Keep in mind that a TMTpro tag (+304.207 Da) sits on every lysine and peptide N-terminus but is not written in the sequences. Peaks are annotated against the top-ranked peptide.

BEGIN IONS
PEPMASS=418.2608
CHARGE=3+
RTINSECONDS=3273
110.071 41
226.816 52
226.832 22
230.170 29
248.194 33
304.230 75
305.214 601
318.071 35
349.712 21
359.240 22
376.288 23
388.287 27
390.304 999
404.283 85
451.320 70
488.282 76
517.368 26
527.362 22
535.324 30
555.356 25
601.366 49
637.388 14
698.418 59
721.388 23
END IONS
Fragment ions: [(359.240, "y3 +ALR"), (488.282, "y4 +E"), (601.366, "y5 +I"), (698.418, "y6 +P"), (349.712, "y6²⁺"), (555.356, "b2 +LH"), (390.304, "a1"), (527.362, "a2"), (110.071, "Imm-H"), (305.214, "tag ion")]
First choice: LHPIEALR
Reliability: 98%
Close rivals: nothing close
Modifications: only the fixed ones
Calculated mass: 1251.7624 Da
Protein match: Macrolide export ATP-binding/permease protein MacB (macB, Q6MPX9)
Location: 641-648
Organism: Bdellovibrio bacteriovorus
Observed mass: 1251.761 Da

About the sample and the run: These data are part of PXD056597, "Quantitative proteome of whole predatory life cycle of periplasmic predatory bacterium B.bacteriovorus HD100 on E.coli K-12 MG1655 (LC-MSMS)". This one is from Bdellovibrio bacteriovorus HD100. Conditions of this sample: strain: HD100 and K-12 MG1655; material: cell pellet; genotype: wild type; medium: Ca/HEPES buffer. Peptides were generated by digestion with trypsin. MS instrument: Orbitrap Fusion Lumos.